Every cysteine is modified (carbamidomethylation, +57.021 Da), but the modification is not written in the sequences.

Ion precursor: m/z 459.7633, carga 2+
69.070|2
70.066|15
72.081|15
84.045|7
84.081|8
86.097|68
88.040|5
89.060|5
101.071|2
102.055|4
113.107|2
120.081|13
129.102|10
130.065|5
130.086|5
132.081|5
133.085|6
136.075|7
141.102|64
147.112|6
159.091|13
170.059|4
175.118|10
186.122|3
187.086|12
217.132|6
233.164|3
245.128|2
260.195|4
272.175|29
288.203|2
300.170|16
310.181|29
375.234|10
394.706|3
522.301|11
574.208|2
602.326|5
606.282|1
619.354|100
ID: IWPFSLR
Posterior probability: 0.99
Could also be: none in contention
Modifications: none
Molecular formula: C46H67N11O9
Matched intensity: 64%
Backbone bonds with an ion: 5 of 6
Measured neutral mass: 917.512 Da
Order not fixed by the main ion series: I1-W2
Ions assigned: 70.066 -> P immonium | 86.097 -> L/I immonium | 120.081 -> F immonium | 159.091 -> W immonium | 175.118 -> y1 | 217.132 -> PF-CO internal | 245.128 -> PF internal | 272.175 -> a2 | 288.203 -> y2 | 300.170 -> b2 | 310.181 -> y5(2+) | 375.234 -> y3 | 394.706 -> y6-NH3(2+) | 522.301 -> y4 | 602.326 -> y5-NH3 | 619.354 -> y5

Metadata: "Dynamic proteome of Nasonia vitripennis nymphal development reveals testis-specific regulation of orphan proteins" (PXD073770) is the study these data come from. Sample: Nasonia vitripennis. Cleavage enzyme: trypsin. Spectra from Q Exactive HF.